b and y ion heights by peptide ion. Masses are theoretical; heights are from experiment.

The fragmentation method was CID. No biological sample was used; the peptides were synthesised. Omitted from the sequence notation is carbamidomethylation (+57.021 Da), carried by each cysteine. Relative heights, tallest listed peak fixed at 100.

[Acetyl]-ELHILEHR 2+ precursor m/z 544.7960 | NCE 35
535.287;100[b4+] 667.389;30[y5+]
459.269;25[y7++] 312.178;23[y2+]
402.727;23[y6++] 422.203;22[b3+]
554.305;22[y4+] 175.119;14[y1+]
914.473;12[b7+] 648.372;11[b5+]
441.220;10[y3+] 777.414;10[b6+]
285.145;6[b2+] 389.211;5[b6++]
457.740;4[b7++] 804.448;4[y6+]
268.147;3[b4++] 917.532;3[y7+]
324.689;2[b5++] 334.198;2[y5++]

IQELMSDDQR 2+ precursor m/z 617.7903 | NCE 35
993.431;100[y8+] 751.304;54[y6+]
864.388;38[y7+] 303.178;37[y2+]
371.193;31[b3+] 242.150;30[b2+]
484.277;28[b4+] 533.231;16[y4+]
932.403;15[b8+] 418.204;10[y3+]
561.248;9[y9++] 702.349;5[b6+]
817.376;5[b7+] 1060.462;3[b9+]
497.219;1[y8++]

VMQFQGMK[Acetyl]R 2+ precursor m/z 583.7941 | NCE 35
533.286;100[y4+] 808.413;86[y6+]
468.740;81[y7++] 936.472;51[y7+]
661.345;48[y5+] 534.260;46[y8++]
634.302;32[b5+] 359.175;31[b3+]
345.224;25[y2+] 506.243;21[b4+]
992.469;16[b8+] 476.265;15[y3+]
231.116;14[b2+] 822.364;9[b7+]
175.119;6[y1+] 691.323;5[b6+]
331.176;4[y5++] 404.710;4[y6++]
1067.512;2[y8+]

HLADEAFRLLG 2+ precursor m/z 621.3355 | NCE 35
991.521;100[y9+] 583.819;80[b10++]
527.277;42[b9++] 251.150;33[b2+]
920.484;19[y8+] 805.457;18[y7+]
1104.605;16[y10+] 437.214;11[b4+]
470.735;11[b8++] 676.414;11[y6+]
605.377;7[y5+] 458.309;6[y4+]
566.257;6[b5+] 637.294;4[b6+]
322.187;3[b3+] 784.362;3[b7+]
1053.548;2[b9+] 940.464;1[b8+]

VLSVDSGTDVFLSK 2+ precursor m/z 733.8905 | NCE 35
1068.521;100[y10+] 1254.621;89[y12+]
627.814;68[y12++] 953.494;38[y9+]
866.462;34[y8+] 494.297;30[y4+]
1167.589;29[y11+] 514.287;16[b5+]
708.393;16[y6+] 809.440;14[y7+]
973.484;14[b10+] 684.356;12[y13++]
1233.636;12[b12+] 593.366;11[y5+]
601.319;11[b6+] 347.229;9[y3+]
874.415;9[b9+] 1320.668;9[b13+]
658.341;7[b7+] 1120.552;7[b11+]
213.160;5[b2+] 234.145;5[y2+]
300.192;5[b3+] 399.260;5[b4+]
534.764;4[y10++] 584.298;4[y11++]
759.388;4[b8+]

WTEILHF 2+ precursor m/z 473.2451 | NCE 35
658.356;100[y5+] 288.134;30[b2+]
416.229;27[y3+] 759.404;27[y6+]
529.313;21[y4+] 303.145;17[y2+]
417.177;16[b3+] 530.261;9[b4+]
390.706;7[b6++] 780.404;6[b6+]
166.086;5[y1+] 329.682;3[y5++]
643.345;3[b5+] 380.205;1[y6++]

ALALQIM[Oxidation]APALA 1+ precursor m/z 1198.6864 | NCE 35
1109.639;100[b11+] 828.465;58[b8+]
996.555;23[b10+] 757.428;10[b7+]
589.301;4[y6+] 702.385;4[y7+]
830.444;3[y8+] 925.518;3[b9+]
943.528;3[y9+] 610.392;2[b6+]
1127.649;2[y11+]